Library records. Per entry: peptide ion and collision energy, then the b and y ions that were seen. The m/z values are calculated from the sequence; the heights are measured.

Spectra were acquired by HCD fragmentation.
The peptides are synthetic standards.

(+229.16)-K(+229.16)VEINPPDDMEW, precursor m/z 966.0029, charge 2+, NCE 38
205.097=143 "y1"
334.140=18 "y2"
570.363=411 "b6++"
587.428=643 "b1"
676.403=125 "b8++"
686.497=268 "b2"
733.916=518 "b9++"
792.287=71 "y6"
799.437=36 "b10++"
815.539=839 "b3"
863.958=18 "b11++"
889.340=464 "y7"
928.623=304 "b4"
1042.666=1000 "b5"
1466.826=18 "b9"

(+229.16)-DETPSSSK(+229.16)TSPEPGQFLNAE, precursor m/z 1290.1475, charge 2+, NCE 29
333.140=60 "y3"
345.197=350 "b1"
474.240=360 "b2"
575.287=510 "b3"
593.293=40 "y5"
739.891=140 "b10++"
759.372=80 "b5"
788.417=30 "b11++"
846.404=80 "b6"
852.938=920 "b12++"
875.426=940 "y8"
901.465=80 "b13++"
929.975=170 "b14++"
933.436=70 "b7"
954.481=40 "y16++"
994.005=910 "b15++"
1003.007=70 "y17++"
1053.531=220 "y18++"
1067.539=1000 "b16++"
1101.521=330 "y10"
1124.081=960 "b17++"
1181.102=920 "b18++"
1188.553=110 "y11"
1216.621=840 "b19++"
1391.742=180 "b9"
1478.774=240 "b10"
1704.869=410 "b12"

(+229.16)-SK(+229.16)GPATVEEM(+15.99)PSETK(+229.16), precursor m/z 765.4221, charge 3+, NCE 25
317.202=10 "b1"
337.734=10 "b2++"
366.244=10 "b3++"
376.276=60 "y1"
395.729=240 "y5++"
450.289=50 "b5++"
469.247=90 "y6++"
477.323=120 "y2"
500.813=100 "b6++"
533.768=20 "y7++"
550.347=200 "b7++"
598.289=10 "y8++"
606.366=60 "y3"
614.869=250 "b8++"
679.390=410 "b9++"
693.398=70 "y4"
752.908=1000 "b10++"
790.451=730 "y5"
801.434=20 "b11++"
844.950=40 "b12++"
909.471=50 "b13++"
937.486=60 "y6"
959.995=20 "b14++"
1000.619=10 "b6"
1066.529=40 "y7"
1099.688=30 "b7"
1195.571=30 "y8"
1228.730=30 "b8"
1294.640=10 "y9"
1357.773=30 "b9"
1504.808=30 "b10"

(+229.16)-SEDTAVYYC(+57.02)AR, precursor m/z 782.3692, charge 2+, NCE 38
175.119=560 "y1"
246.156=140 "y2"
317.202=200 "b1"
406.187=90 "y3"
446.245=190 "b2"
561.272=730 "b3"
569.250=110 "y4"
662.319=260 "b4"
733.357=850 "b5"
831.382=100 "y6"
832.425=1000 "b6"
902.419=180 "y7"
995.488=400 "b7"
1003.467=750 "y8"
1118.494=190 "y9"
1158.552=120 "b8"
1247.536=140 "y10"
1389.619=160 "b10"

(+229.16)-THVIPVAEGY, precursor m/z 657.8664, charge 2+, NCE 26
182.081=60 "y1"
239.103=80 "y2"
368.145=20 "y3"
389.245=90 "b5++"
438.779=130 "b6++"
439.182=50 "y4"
468.277=60 "b2"
474.297=120 "b7++"
538.819=170 "b8++"
567.345=330 "b3"
635.304=290 "y6"
680.429=1000 "b4"
748.388=20 "y7"
777.482=10 "b5"
876.550=130 "b6"
947.588=90 "b7"
1076.630=30 "b8"
1133.652=10 "b9"

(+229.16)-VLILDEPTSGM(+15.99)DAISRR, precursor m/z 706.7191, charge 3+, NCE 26
175.119=80 "y1"
301.690=430 "y5++"
329.239=100 "b1"
359.204=20 "y6++"
442.323=60 "b2"
504.748=20 "y9++"
555.407=60 "b3"
602.373=20 "y5"
603.798=500 "y11++"
668.320=1000 "y12++"
725.833=20 "y13++"
782.375=30 "y14++"
783.518=560 "b5"
838.917=40 "y15++"
895.459=100 "y16++"
912.560=190 "b6"
972.519=30 "b16++"
1516.777=30 "b12"

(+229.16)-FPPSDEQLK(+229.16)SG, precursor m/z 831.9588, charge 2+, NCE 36
377.239=905 "b1"
474.291=68 "b2"
520.329=203 "y3"
595.317=162 "y9++"
633.413=135 "y4"
643.843=1000 "y10++"
750.927=108 "b9++"
761.472=122 "y5"
773.403=108 "b5"
794.443=41 "b10++"
890.514=189 "y6"
902.446=41 "b6"
1005.541=54 "y7"
1030.504=41 "b7"
1092.573=95 "y8"
1189.626=176 "y9"
1286.679=541 "y10"

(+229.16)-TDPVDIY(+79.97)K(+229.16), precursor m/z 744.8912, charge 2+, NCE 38
331.218=120 "b1"
376.276=130 "y1"
446.245=1000 "b2"
543.298=30 "b3"
619.305=100 "y2"
642.366=50 "b4"
732.389=180 "y3"
757.393=190 "b5"
847.416=80 "y4"
870.477=30 "b6"
1043.538=200 "y6"
1158.565=10 "y7"

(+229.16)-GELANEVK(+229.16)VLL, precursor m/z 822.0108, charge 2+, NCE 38
245.186=10 "y2"
287.192=110 "b1"
416.234=440 "b2"
529.318=270 "b3"
600.355=210 "b4"
650.387=1000 "b8++"
699.922=700 "b9++"
701.512=200 "y4"
714.398=150 "b5"
756.464=420 "b10++"
800.581=110 "y5"
843.441=330 "b6"
929.623=40 "y6"
942.509=190 "b7"
1043.666=80 "y7"
1114.703=90 "y8"
1227.787=50 "y9"

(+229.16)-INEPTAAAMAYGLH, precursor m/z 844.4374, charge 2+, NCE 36
156.077=1000 "y1"
269.161=120 "y2"
326.182=150 "y3"
343.254=100 "b1"
457.297=90 "b2"
489.246=90 "y4"
560.283=40 "y5"
586.340=210 "b3"
683.393=10 "b4"
691.323=10 "y6"
784.440=50 "b5"
855.477=100 "b6"
926.514=120 "b7"
997.552=180 "b8"
1128.592=90 "b9"
1199.629=80 "b10"
1362.693=20 "b11"
1419.714=50 "b12"
1532.798=10 "b13"